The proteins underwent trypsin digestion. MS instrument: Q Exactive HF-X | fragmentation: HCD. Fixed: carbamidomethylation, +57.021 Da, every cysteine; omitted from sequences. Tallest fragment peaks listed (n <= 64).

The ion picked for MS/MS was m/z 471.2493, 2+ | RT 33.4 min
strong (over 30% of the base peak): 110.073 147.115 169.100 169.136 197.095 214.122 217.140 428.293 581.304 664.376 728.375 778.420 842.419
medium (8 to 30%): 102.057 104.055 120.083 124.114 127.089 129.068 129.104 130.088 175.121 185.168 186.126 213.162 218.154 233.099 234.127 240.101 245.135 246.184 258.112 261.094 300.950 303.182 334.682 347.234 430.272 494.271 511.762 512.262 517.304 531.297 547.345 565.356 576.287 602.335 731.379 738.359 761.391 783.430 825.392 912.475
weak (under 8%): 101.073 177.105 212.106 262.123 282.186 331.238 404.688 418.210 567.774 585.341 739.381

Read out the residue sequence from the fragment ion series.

A neutral mass of 940.484 Da follows from the precursor at m/z 471.2493 with charge 2+.

For the y series, read from the C-terminus and start from water plus a proton (19.018):
y1 147.115: +128.097 = K
y2 246.184: +99.069 = V
y3 347.234: +101.050 = T
y4 494.271: +147.037 = M(+15.99)
y5 581.304: +87.033 = S
y6 728.375: +147.071 = F
y7 842.419: +114.044 = N
Mass difference, last y ion to MH+: 99.07 = V

The peptide assignment is VNFSM[Oxidation]TVK, for which the calculated mass is 940.469 Da.

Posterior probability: 99%
What each peak is:
104.06 → imm(M)
120.08 → imm(F)
129.10 → y1-H2O
130.09 → y1-NH3
147.12 → y1
186.13 → a2
197.10 → b2-NH3
214.12 → b2
246.18 → y2
347.23 → y3
430.27 → y4-CH4SO
494.27 → y4
517.30 → y5-CH4SO
581.30 → y5
664.38 → y6-CH4SO
728.38 → y6
731.38 → b7-CH4SO
778.42 → y7-CH4SO
825.39 → y7-NH3
842.42 → y7
Another precursor seems to contribute: LMEQESMHPIAK/3 at m/z 471.91, with y2 218.15, b2 245.14, y3 331.24, y4 428.29, y5 565.36, y7 783.43, y8 912.48